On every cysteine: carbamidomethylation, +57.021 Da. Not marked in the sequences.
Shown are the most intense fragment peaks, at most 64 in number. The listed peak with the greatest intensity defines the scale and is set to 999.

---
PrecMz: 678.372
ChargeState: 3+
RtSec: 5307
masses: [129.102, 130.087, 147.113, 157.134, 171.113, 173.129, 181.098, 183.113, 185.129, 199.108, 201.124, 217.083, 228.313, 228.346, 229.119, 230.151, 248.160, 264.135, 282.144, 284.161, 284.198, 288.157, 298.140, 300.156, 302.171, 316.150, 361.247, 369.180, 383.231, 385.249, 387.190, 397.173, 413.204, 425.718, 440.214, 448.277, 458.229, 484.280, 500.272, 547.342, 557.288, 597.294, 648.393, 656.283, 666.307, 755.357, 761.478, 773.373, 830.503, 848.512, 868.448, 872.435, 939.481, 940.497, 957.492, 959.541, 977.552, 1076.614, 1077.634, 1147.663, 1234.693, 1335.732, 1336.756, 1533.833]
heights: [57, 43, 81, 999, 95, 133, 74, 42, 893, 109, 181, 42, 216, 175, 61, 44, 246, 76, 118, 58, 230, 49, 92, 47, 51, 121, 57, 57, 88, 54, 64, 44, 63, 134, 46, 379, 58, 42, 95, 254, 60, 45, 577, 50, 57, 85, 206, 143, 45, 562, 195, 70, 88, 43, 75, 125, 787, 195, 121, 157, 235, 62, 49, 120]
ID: AIVTDPTTSAVESLTVSITK
Chance of being right: 99%
Explained intensity: 84%
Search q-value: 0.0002
Precursor neutral mass: 2032.094 Da
Residues the ladder does not order: A1-I2, P6-T7
Peak identities: y1-18 at 129.10; y1-17 at 130.09; y1 at 147.11; a2 at 157.13; int. AV at 171.11; int. VT-28 at 173.13; int. PT-18 at 181.10; int. VT-18 at 183.11; b2 at 185.13; int. PT at 199.11; int. VT at 201.12; int. TD at 217.08; int. VE at 229.12; y2-18 at 230.15; y2 at 248.16; int. PTT-18 at 282.14; int. SLT-18 at 284.16; b3 at 284.20; int. TVS at 288.16; int. VTD-18 at 298.14; int. PTT at 300.16; int. SLT at 302.17; int. VTD at 316.15; y3 at 361.25; b4 at 385.25; int. PTTS at 387.19; int. VTDP at 413.20; y4 at 448.28; int. PTTSA at 458.23; b5 at 500.27; y5 at 547.34; y6 at 648.39; y7 at 761.48; y8-18 at 830.50; y8 at 848.51; b9-18 at 868.45; b10-18 at 939.48; b10 at 957.49; y9-18 at 959.54; y9 at 977.55; y10 at 1076.61; y11 at 1147.66; y12 at 1234.69; y13 at 1335.73; y15 at 1533.83

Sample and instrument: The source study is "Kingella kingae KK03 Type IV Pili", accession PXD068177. organism=Kingella kingae PYKK081. Experimental condition: strain: KK03; genotype: wild type; material: purified type IV pili; medium: chocolate agar. Proteins were digested with trypsin. The experiment used Orbitrap Exploris 480 as its mass spectrometer.